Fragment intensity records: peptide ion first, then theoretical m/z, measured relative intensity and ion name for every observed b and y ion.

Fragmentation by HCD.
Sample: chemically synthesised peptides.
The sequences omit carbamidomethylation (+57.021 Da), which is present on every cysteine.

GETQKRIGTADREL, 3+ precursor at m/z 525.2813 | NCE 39
* 132.1019 (4) = y1
* 187.0713 (51) = b2
* 288.1190 (5) = b3
* 350.6905 (5) = b6++
* 417.2456 (33) = y3
* 486.2671 (2) = b9++
* 515.7856 (28) = y9++
* 532.2725 (12) = y4
* 579.2991 (5) = b11++
* 579.8331 (72) = y10++
* 603.3097 (20) = y5
* 643.8624 (54) = y11++
* 657.3497 (1) = b12++
* 694.3862 (100) = y12++
* 700.3737 (2) = b6
* 704.3574 (11) = y6
* 758.9075 (2) = y13++
* 761.3788 (27) = y7
* 870.4792 (4) = b8
* 874.4629 (13) = y8
* 971.5269 (6) = b9

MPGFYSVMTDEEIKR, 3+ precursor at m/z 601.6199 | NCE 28
* 175.1190 (11) = y1
* 229.1005 (7) = b2
* 286.1220 (5) = b3
* 303.2139 (5) = y2
* 337.6952 (7) = y5++
* 395.2087 (7) = y6++
* 416.2980 (8) = y3
* 433.1904 (5) = b4
* 445.7325 (13) = y7++
* 511.2528 (16) = y8++
* 545.3406 (8) = y4
* 560.7870 (8) = y9++
* 604.3030 (20) = y10++
* 674.3832 (13) = y5
* 683.2858 (5) = b6
* 685.8347 (31) = y11++
* 759.3689 (15) = y12++
* 782.3542 (16) = b7
* 787.8796 (56) = y13++
* 789.4101 (23) = y6
* 836.4060 (100) = y14++
* 890.4578 (38) = y7
* 913.3947 (3) = b8
* 1021.4983 (26) = y8
* 1120.5667 (7) = y9
* 1129.4692 (2) = b10
* 1207.5988 (8) = y10
* 1370.6620 (3) = y11

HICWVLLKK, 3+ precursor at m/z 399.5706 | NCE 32
* 147.1128 (37) = y1
* 194.6496 (2) = y3++
* 251.1503 (73) = b2
* 251.1916 (10) = y4++
* 275.2078 (96) = y2
* 299.1338 (21) = b4++
* 300.7258 (1) = y5++
* 388.2918 (56) = y3
* 411.1809 (60) = b3
* 501.3759 (100) = y4
* 597.2602 (58) = b4
* 600.4443 (16) = y5
* 696.3286 (16) = b5
* 786.5236 (1) = y6
* 809.4127 (2) = b6

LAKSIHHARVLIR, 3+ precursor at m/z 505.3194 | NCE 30
* 175.1190 (8) = y1
* 185.1284 (7) = b2
* 313.2234 (2) = b3
* 364.2505 (3) = y6++
* 400.2554 (4) = b4
* 432.7800 (9) = y7++
* 501.3094 (22) = y8++
* 557.8514 (18) = y9++
* 601.3674 (100) = y10++
* 613.8777 (1) = b11++
* 650.3984 (1) = b6
* 665.4149 (64) = y11++
* 670.4197 (2) = b12++
* 700.9335 (32) = y12++

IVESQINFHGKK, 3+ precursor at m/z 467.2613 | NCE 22
* 213.1598 (20) = b2
* 342.2024 (1) = b3
* 486.2747 (2) = y8++
* 529.7907 (12) = y9++
* 594.3120 (100) = y10++
* 643.8462 (28) = y11++
* 730.3995 (1) = y6

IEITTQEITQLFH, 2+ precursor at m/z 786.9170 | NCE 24
* 156.0768 (18) = y1
* 243.1339 (100) = b2
* 303.1452 (19) = y2
* 356.2180 (31) = b3
* 416.2292 (26) = y3
* 457.2657 (22) = b4
* 508.2640 (3) = y8++
* 544.2878 (17) = y4
* 558.3134 (8) = b5
* 558.7878 (5) = y9++
* 609.3117 (7) = y10++
* 645.3355 (48) = y5
* 665.8537 (43) = y11++
* 686.3719 (14) = b6
* 730.3750 (8) = y12++
* 758.4196 (27) = y6
* 815.4146 (17) = b7
* 887.4622 (36) = y7
* 928.4986 (14) = b8
* 1015.5208 (27) = y8
* 1029.5463 (3) = b9
* 1116.5684 (33) = y9
* 1157.6049 (4) = b10
* 1217.6161 (52) = y10
* 1270.6890 (3) = b11
* 1330.7002 (20) = y11
* 1417.7573 (2) = b12

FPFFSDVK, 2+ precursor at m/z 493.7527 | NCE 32
* 147.1128 (32) = y1
* 245.1284 (51) = b2
* 246.1812 (100) = y2
* 361.2082 (5) = y3
* 371.6921 (2) = y6++
* 392.1969 (18) = b3
* 420.2185 (95) = y7++
* 448.2402 (19) = y4
* 539.2653 (4) = b4
* 595.3086 (51) = y5
* 741.3243 (15) = b6
* 742.3770 (82) = y6
* 839.4298 (35) = y7

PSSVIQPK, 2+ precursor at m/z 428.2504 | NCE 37
* 147.1128 (21) = y1
* 185.0921 (18) = b2
* 243.1577 (1) = y4++
* 244.1656 (100) = y2
* 272.1241 (14) = b3
* 371.1925 (25) = b4
* 372.2242 (5) = y3
* 484.2766 (5) = b5
* 485.3082 (7) = y4
* 584.3766 (2) = y5
* 671.4086 (7) = y6
* 758.4407 (12) = y7

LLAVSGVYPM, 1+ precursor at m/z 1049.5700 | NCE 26
* 227.1754 (6) = b2
* 247.1111 (42) = y2
* 298.2125 (8) = b3
* 397.2809 (12) = b4
* 410.1744 (40) = y3
* 541.3344 (68) = b6
* 640.4028 (100) = b7
* 653.2963 (12) = y6
* 803.4662 (98) = b8
* 823.4019 (7) = y8

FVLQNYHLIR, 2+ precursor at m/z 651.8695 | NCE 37
* 175.1190 (100) = y1
* 247.1441 (17) = b2
* 288.2030 (11) = y2
* 401.2871 (7) = y3
* 538.3460 (12) = y4
* 701.4093 (11) = y5
* 815.4523 (24) = y6
* 943.5108 (19) = y7
* 1056.5948 (23) = y8

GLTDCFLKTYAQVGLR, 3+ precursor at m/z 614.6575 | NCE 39
* 171.1128 (37) = b2
* 175.1190 (37) = y1
* 272.1605 (6) = b3
* 288.2030 (5) = y2
* 345.2245 (39) = y3
* 387.1874 (3) = b4
* 444.2929 (39) = y4
* 518.3009 (9) = y9++
* 572.3515 (36) = y5
* 574.8430 (2) = y10++
* 643.3886 (64) = y6
* 648.3771 (3) = y11++
* 728.3925 (9) = y12++
* 785.9059 (3) = y13++
* 806.4519 (53) = y7
* 836.4298 (5) = y14++
* 907.4996 (100) = y8
* 1035.5946 (53) = y9
* 1148.6786 (19) = y10
* 1295.7471 (6) = y11
* 1455.7777 (2) = y12

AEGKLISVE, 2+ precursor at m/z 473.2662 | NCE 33
* 148.0604 (100) = y1
* 201.0870 (27) = b2
* 247.1288 (21) = y2
* 258.1085 (2) = b3
* 334.1609 (4) = y3
* 386.2034 (5) = b4
* 447.2449 (3) = y4
* 499.2875 (16) = b5
* 612.3715 (14) = b6
* 699.4036 (34) = b7
* 745.4454 (29) = y7
* 798.4720 (7) = b8
* 874.4880 (4) = y8

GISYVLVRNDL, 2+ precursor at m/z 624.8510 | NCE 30
* 132.1019 (2) = y1
* 171.1128 (28) = b2
* 247.1288 (5) = y2
* 258.1448 (22) = b3
* 421.2082 (6) = b4
* 517.2729 (31) = y4
* 520.2766 (6) = b5
* 616.3413 (54) = y5
* 633.3607 (2) = b6
* 729.4254 (100) = y6
* 828.4938 (65) = y7
* 888.5302 (5) = b8
* 991.5571 (27) = y8
* 1002.5731 (3) = b9
* 1078.5891 (53) = y9
* 1117.6000 (3) = b10

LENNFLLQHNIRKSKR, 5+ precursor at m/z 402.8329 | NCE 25
* 175.1190 (4) = y1
* 243.1339 (6) = b2
* 346.8808 (8) = y8+++
* 357.1768 (4) = b3
* 389.5670 (8) = y9+++
* 394.2667 (2) = y6++
* 427.2617 (100) = y10+++
* 451.2881 (6) = y7++
* 464.9564 (55) = y11+++
* 471.2198 (16) = b4
* 513.9792 (5) = y12+++
* 519.8176 (28) = y8++
* 551.9935 (1) = y13+++
* 583.8469 (18) = y9++
* 618.2882 (6) = b5
* 640.3889 (5) = y10++